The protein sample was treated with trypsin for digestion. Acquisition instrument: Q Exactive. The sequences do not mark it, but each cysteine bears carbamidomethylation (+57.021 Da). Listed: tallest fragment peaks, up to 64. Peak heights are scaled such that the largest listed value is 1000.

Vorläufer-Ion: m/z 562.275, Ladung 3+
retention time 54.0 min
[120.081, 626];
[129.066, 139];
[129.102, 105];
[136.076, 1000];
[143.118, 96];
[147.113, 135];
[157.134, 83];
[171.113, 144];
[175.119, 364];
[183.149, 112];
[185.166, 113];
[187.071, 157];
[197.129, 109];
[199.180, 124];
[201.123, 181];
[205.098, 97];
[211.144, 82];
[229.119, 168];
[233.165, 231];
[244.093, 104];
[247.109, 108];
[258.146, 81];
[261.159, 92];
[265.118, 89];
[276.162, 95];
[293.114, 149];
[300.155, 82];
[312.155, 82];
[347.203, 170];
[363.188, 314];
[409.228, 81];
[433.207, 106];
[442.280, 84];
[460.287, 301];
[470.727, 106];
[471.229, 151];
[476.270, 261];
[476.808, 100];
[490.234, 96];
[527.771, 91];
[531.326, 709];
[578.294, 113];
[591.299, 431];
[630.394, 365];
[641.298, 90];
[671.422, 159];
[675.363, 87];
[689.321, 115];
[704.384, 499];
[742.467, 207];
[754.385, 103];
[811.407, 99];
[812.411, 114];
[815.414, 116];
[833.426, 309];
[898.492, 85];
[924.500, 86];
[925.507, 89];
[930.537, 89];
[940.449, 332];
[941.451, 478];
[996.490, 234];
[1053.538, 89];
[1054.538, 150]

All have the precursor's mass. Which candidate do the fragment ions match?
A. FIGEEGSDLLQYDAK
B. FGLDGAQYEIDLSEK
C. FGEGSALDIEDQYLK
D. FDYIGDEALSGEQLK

Pick B, FGLDGAQYEIDLSEK. In terms of matched b and y ions, the counts are 2 for A, 11 for B, 3 for C and 1 for D.

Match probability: 99%
Ions assigned:
Imm-Y: 136.076
Imm-F: 120.081
y6: 704.384
y5: 591.299
y3: 363.188
y7: 833.426
y4: 476.270
y8: 996.490
y1: 147.113
y7-H2O: 815.414
b7: 689.321
b4: 433.207
y1-H2O: 129.102
int(DGA): 244.093
b2: 205.098
b5: 490.234
y2-H2O: 258.146